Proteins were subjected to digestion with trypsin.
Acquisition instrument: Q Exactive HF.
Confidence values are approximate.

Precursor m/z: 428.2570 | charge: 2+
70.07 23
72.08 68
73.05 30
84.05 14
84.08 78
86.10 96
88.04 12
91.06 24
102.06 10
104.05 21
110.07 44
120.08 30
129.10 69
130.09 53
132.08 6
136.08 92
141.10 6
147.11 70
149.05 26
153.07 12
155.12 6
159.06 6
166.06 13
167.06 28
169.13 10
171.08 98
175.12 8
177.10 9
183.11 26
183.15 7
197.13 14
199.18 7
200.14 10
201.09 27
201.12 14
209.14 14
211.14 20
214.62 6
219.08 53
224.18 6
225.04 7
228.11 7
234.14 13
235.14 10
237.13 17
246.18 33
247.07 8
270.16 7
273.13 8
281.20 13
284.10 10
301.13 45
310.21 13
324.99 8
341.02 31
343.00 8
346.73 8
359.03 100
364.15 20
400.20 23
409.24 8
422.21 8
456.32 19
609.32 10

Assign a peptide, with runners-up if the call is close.
1. YHVPLVK | 0.98

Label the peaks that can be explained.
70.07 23 immonium P
72.08 68 immonium V
73.05 30 ?
84.05 14 ?
84.08 78 immonium K-17
86.10 96 immonium L/I
88.04 12 ?
91.06 24 ?
102.06 10 ?
104.05 21 ?
110.07 44 immonium H
120.08 30 ?
129.10 69 y1-18
130.09 53 y1-17
132.08 6 ?
136.08 92 immonium Y
141.10 6 ?
147.11 70 y1
149.05 26 ?
153.07 12 ?
155.12 6 ?
159.06 6 ?
166.06 13 ?
167.06 28 ?
169.13 10 ?
171.08 98 ?
175.12 8 ?
177.10 9 ?
183.11 26 ?
183.15 7 ?
197.13 14 ?
199.18 7 ?
200.14 10 ?
201.09 27 ?
201.12 14 ?
209.14 14 ?
211.14 20 ?
214.62 6 ?
219.08 53 ?
224.18 6 ?
225.04 7 ?
228.11 7 ?
234.14 13 ?
235.14 10 ?
237.13 17 ?
246.18 33 y2
247.07 8 ?
270.16 7 ?
273.13 8 a2
281.20 13 ?
284.10 10 ?
301.13 45 b2
310.21 13 int. VPL
324.99 8 ?
341.02 31 ?
343.00 8 ?
346.73 8 y6^2
359.03 100 ?
364.15 20 ?
400.20 23 b3
409.24 8 ?
422.21 8 ?
456.32 19 y4
609.32 10 ?

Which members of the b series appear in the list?
b2 and b3.

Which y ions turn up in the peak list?
y1, y2, y4 and y6.

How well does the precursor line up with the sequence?
The error is -2.3 ppm, given a calculated m/z of 428.2580.

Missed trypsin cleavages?
None present.